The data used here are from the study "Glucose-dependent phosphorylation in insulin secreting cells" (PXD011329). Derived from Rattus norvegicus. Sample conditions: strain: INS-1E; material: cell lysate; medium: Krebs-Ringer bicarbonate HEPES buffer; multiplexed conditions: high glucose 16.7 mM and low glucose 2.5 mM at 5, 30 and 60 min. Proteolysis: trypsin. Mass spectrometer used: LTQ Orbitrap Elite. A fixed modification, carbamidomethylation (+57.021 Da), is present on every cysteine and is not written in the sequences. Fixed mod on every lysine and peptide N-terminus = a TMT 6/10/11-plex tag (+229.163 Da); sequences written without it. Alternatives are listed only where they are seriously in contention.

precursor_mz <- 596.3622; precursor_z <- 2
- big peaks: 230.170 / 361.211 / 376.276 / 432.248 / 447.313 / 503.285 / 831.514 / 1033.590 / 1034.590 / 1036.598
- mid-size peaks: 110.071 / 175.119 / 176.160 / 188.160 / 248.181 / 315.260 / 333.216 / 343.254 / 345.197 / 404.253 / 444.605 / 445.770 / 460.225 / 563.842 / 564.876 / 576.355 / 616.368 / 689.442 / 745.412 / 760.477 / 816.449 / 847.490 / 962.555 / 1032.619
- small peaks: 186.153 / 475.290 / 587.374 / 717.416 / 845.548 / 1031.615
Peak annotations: 230.170 cleaved tag, 333.216 a1, 361.211 b1, 376.276 y1, 404.253 a2, 432.248 b2, 447.313 y2, 475.290 a3, 503.285 b3, 576.355 y3, 616.368 b4, 689.442 y4, 717.416 a5, 745.412 b5, 760.477 y5, 816.449 b6, 831.514 y6
Suggested sequence: MAALEAK (0.99)
Formula: C47[13C]8H96N10[15N]2O14S; Intensity explained: 60%; Bond coverage: 6 of 6; Order not shown by the fragments: none